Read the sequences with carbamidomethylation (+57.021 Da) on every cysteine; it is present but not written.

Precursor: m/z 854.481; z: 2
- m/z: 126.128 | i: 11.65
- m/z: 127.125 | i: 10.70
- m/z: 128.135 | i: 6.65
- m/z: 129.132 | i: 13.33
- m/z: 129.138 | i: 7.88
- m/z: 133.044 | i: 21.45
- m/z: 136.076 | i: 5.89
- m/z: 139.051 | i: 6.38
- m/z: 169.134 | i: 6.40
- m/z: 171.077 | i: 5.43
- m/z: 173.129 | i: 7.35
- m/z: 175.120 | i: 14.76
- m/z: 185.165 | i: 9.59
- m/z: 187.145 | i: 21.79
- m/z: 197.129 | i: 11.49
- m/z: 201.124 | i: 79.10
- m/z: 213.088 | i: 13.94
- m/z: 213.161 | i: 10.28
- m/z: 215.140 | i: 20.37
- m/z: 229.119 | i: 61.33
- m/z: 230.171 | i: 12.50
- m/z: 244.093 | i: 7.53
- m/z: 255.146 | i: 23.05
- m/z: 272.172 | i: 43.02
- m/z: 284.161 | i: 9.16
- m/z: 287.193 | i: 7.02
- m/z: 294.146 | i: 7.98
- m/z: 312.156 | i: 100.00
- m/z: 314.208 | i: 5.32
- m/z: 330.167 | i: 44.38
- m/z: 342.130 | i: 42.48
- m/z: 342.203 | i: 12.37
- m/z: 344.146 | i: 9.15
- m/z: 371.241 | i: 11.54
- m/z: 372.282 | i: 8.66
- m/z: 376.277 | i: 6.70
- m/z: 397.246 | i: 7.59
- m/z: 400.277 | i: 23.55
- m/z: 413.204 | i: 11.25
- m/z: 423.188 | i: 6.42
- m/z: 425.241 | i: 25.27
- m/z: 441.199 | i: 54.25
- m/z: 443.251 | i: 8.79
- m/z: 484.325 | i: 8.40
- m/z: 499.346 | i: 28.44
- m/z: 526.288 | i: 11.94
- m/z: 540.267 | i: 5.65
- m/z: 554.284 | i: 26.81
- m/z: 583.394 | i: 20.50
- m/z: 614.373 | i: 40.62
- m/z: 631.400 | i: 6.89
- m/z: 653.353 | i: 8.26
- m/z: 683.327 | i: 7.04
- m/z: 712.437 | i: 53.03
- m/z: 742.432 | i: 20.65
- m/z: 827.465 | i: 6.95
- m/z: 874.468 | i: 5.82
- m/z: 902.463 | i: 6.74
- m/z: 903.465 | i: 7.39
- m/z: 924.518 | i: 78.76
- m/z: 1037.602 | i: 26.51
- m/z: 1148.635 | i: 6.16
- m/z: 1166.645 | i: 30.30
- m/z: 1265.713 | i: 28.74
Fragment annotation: [(175.120, "y1 +R"), (272.172, "y2 +P"), (371.241, "y3 +V"), (484.325, "y4 +I"), (583.394, "y5 +V"), (712.437, "y6 +E"), (827.465, "y7 +D"), (924.518, "y8 +P"), (1037.602, "y9 +L"), (1166.645, "y10 +E"), (1265.713, "y11 +V"), (229.119, "b2 +N[Deamidated]L"), (330.167, "b3 +T"), (443.251, "b4 +I"), (255.146, "y2-NH3"), (1148.635, "y10-H2O"), (312.156, "b3-H2O"), (425.241, "b4-H2O"), (653.353, "b6-H2O"), (201.124, "a2"), (169.134, "int VP-CO"), (185.165, "int IV-CO"), (187.145, "int LT-CO"), (197.129, "int VP"), (213.088, "int PD"), (213.161, "int IV"), (215.140, "int LT"), (314.208, "int TIV"), (342.130, "int PDE"), (342.203, "int IVE"), (344.146, "int DEV"), (441.199, "int PDEV"), (554.284, "int PDEVI")]
Call: N[Deamidated]LTIVELPDEVIVPR
Estimated probability: 0.99
Other possibilities: none close
Elemental formula: C77H130N18O25 | Monoisotopic mass: 1706.9455 Da | Share of listed intensity explained: 73% | Taxon: Mus musculus | Order not fixed by the main ion series: N1-L2

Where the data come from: In terms of species, the sample is from Mus musculus. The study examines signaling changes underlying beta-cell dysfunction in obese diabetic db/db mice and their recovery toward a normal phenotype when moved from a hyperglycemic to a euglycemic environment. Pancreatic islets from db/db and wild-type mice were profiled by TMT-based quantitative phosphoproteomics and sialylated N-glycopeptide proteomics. Recorded for this sample: strain: C57BL/6J; material: pancreatic islets.